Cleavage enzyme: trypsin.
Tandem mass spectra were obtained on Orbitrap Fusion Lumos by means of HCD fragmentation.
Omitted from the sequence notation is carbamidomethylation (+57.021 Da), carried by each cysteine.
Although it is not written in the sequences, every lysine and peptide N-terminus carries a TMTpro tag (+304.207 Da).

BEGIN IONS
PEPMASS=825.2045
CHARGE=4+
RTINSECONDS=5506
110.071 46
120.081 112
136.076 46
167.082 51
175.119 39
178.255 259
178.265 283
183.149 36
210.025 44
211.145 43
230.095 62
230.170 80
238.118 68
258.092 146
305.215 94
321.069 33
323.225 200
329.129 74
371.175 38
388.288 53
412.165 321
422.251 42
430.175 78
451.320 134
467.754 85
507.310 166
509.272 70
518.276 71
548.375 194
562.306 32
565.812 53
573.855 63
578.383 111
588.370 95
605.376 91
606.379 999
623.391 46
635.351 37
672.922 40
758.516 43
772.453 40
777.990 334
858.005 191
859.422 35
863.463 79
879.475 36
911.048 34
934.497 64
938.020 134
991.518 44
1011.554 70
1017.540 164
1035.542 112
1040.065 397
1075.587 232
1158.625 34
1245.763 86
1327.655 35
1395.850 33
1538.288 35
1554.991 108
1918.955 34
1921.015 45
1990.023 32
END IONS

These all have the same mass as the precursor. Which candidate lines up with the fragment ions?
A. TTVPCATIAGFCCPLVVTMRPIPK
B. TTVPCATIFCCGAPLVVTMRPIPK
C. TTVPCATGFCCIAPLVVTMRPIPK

A. The counts of b and y ions that match are 18 for A, 15 for B and 14 for C.

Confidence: near certain, 99%
Ion assignments: imm F = 120.081; int PL-28 = 183.149; int PL = 211.145; int PC-28 = 230.095; int PC = 258.092; cleaved tag = 305.215; int CC = 321.069; int PCA = 329.129; int CPL = 371.175; int PCAT = 430.175; y1 = 451.320; b2 = 507.310; y2 = 548.375; y7^2+ = 573.855; a3 = 578.383; b3-18 = 588.370; b3 = 606.379; y8^2+ = 623.391; y9^2+ = 672.922; y4 = 758.516; y11^2+ = 777.990; y12^2+ = 858.005; b5 = 863.463; b6 = 934.497; y13^2+ = 938.020; y14^2+ = 1011.554; b7-18 = 1017.540; b7 = 1035.542; y15^2+ = 1040.065; y16^2+ = 1075.587; y8 = 1245.763